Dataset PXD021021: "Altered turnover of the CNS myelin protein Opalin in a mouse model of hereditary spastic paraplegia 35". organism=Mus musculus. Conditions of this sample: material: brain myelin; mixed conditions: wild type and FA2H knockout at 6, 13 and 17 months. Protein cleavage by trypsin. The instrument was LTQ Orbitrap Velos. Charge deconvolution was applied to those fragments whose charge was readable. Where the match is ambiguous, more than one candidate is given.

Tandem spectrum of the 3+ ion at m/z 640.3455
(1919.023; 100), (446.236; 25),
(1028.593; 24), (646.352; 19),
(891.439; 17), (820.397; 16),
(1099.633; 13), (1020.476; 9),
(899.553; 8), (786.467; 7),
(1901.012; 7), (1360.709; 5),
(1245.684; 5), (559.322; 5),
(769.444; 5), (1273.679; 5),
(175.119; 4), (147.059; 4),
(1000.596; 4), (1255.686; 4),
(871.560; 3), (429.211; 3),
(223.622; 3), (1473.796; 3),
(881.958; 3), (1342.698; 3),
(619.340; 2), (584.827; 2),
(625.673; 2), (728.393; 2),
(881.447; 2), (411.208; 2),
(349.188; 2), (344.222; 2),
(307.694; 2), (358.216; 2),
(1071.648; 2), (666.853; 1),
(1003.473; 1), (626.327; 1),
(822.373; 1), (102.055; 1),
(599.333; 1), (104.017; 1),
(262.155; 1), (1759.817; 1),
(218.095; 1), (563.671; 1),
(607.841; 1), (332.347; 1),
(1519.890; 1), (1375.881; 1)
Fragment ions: 175.119 -> y1 +R, 349.188 -> y3 +SS, 446.236 -> y4 +P, 223.622 -> y4^2, 559.322 -> y5 +L, 646.352 -> y6 +S, 820.397 -> y7 +C[+71.0371], 891.439 -> y8 +A, 1020.476 -> y9 +E, 307.694 -> b3^2 +[+229.1629]-RVE, 358.216 -> b4^2 +T, 786.467 -> b5 +A, 899.553 -> b6 +L, 1028.593 -> b7 +E, 1099.633 -> b8 +A, 1273.679 -> b9 +C[+71.0371], 1360.709 -> b10 +S, 1473.796 -> b11 +L, 429.211 -> y4-17, 769.444 -> b5-17, 1342.698 -> b10-18, 728.393 -> b11-18^2, 871.560 -> a6, 1000.596 -> a7, 1245.684 -> a9, 1919.023 -> precursor, 102.055 -> imm. E
Peptide call: [+229.1629]-RVETALEAC[+71.0371]SLPSSR (near certain, 99%)
Modified residues: a TMT 6/10/11-plex tag on the N-terminus and propionamide on C9; Elemental formula: C77[13C]4H140N23[15N]O27S; Calculated monoisotopic mass: 1918.0145 Da; From protein: 1-phosphatidylinositol 4,5-bisphosphate phosphodiesterase beta-1 (Plcb1, Q9Z1B3); Organism: Mus musculus; Neutral mass: 1918.015 Da; Residues whose order the peaks leave open: R1-E3